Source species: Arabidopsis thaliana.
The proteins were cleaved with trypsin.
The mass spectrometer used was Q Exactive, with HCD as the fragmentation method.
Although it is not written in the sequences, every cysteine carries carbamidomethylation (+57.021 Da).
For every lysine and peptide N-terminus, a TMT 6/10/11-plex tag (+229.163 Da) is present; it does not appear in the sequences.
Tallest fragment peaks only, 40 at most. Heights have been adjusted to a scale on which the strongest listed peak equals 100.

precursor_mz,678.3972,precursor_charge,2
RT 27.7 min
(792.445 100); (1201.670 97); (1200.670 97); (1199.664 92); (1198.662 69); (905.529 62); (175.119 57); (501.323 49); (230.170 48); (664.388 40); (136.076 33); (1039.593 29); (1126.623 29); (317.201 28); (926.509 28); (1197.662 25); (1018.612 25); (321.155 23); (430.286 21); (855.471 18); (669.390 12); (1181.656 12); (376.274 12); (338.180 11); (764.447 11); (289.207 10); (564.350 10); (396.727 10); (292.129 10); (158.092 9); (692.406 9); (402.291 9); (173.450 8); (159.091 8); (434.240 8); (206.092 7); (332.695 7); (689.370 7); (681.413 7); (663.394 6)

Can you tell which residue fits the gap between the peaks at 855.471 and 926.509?
Gap of 71.038 observed, consistent with residue mass 71.037 for alanine (A).

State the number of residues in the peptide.
The peptide is 9 residues long.

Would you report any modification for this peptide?
Nope.

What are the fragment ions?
[(175.119, "y1 +R"), (338.180, "y2 +Y"), (564.350, "y4 +II"), (692.406, "y5 +Q"), (855.471, "y6 +Y"), (926.509, "y7 +A"), (1039.593, "y8 +L"), (317.201, "b1 +S"), (430.286, "b2 +L"), (501.323, "b3 +A"), (664.388, "b4 +Y"), (792.445, "b5 +Q"), (905.529, "b6 +I"), (1018.612, "b7 +I"), (158.092, "y1-NH3"), (321.155, "y2-NH3"), (434.240, "y3-NH3"), (289.207, "a1"), (402.291, "a2"), (764.447, "a5"), (669.390, "prec-H2O^2"), (292.129, "YQ internal"), (136.076, "imm. Y"), (230.170, "cleaved tag")]

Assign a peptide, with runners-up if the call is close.
1. SLAYQIIYR (0.99)

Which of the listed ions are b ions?
b1, b2, b3, b4, b5, b6 and b7.